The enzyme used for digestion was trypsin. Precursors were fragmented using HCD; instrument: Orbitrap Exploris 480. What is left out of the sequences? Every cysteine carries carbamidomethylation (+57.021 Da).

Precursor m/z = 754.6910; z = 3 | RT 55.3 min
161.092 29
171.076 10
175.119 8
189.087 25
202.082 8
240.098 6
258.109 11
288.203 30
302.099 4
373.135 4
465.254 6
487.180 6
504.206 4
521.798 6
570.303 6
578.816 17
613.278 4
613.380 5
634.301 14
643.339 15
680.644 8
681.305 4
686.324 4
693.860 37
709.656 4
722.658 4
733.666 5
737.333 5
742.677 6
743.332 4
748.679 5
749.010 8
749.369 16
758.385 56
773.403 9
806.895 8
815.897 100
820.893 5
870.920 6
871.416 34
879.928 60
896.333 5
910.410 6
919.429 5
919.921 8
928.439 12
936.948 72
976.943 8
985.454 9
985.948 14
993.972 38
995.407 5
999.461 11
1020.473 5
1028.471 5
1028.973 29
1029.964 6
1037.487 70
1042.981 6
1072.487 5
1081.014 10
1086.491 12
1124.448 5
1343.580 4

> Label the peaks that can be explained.
m/z 175.119: y1
m/z 288.203: y2
m/z 773.403: y6
m/z 465.254: y7²⁺
m/z 521.798: y8²⁺
m/z 578.816: y9²⁺
m/z 643.339: y10²⁺
m/z 693.860: y11²⁺
m/z 758.385: y12²⁺
m/z 815.897: y13²⁺
m/z 879.928: y14²⁺
m/z 936.948: y15²⁺
m/z 993.972: y16²⁺
m/z 1037.487: y17²⁺
m/z 189.087: b2
m/z 504.206: b5
m/z 570.303: y9-NH3²⁺
m/z 806.895: y13-H2O²⁺
m/z 870.920: y14-H2O²⁺
m/z 871.416: y14-NH3²⁺
m/z 928.439: y15-NH3²⁺
m/z 985.454: y16-NH3²⁺
m/z 1028.973: y17-NH3²⁺
m/z 1072.487: y18-NH3²⁺
m/z 171.076: b2-H2O
m/z 258.109: b3-H2O
m/z 373.135: b4-NH3
m/z 487.180: b5-NH3
m/z 161.092: a2
m/z 748.679: prec-H2O³⁺
m/z 749.010: prec-NH3³⁺
m/z 202.082: int. SN
m/z 985.948: y16-NH3²⁺ isotope

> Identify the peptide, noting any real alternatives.
TSSNNQDETENLRCPVELR
Est. probability: 90%

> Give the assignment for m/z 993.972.
That peak, m/z 993.972, is y16²⁺: the last 16 residues (NNQDETENLRCPVELR), charge 2+.

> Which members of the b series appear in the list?
b2 and b5.